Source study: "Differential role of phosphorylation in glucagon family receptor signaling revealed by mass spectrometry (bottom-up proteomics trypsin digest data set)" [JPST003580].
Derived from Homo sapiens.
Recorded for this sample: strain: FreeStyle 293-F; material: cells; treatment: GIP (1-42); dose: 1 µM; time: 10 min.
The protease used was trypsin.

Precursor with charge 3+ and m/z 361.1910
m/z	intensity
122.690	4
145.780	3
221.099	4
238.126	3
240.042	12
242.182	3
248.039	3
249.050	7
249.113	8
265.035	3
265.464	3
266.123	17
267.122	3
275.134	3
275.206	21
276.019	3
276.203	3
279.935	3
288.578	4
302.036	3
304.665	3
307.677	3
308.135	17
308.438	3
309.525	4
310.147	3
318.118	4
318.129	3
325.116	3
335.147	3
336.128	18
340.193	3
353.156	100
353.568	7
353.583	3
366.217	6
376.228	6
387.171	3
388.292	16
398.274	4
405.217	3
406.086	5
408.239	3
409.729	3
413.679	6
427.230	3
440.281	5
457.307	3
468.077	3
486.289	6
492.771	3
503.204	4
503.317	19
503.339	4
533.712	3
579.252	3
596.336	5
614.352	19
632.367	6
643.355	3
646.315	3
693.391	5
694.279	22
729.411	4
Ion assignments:
| m/z | ion |
|---|---|
| 275.21 | y2 |
| 388.29 | y3 |
| 503.32 | y4 |
| 632.37 | y5 |
| 729.41 | y6 |
| 266.12 | b2 |
| 353.16 | b3 |
| 579.25 | b5 |
| 694.28 | b6 |
| 486.29 | y4-NH3 |
| 614.35 | y5-H2O |
| 307.68 | y5-H2O++ |
| 335.15 | b3-H2O |
| 238.13 | a2 |
Putative IDs:
1) [Carbamidomethyl]-HASPEDIKK, 0.70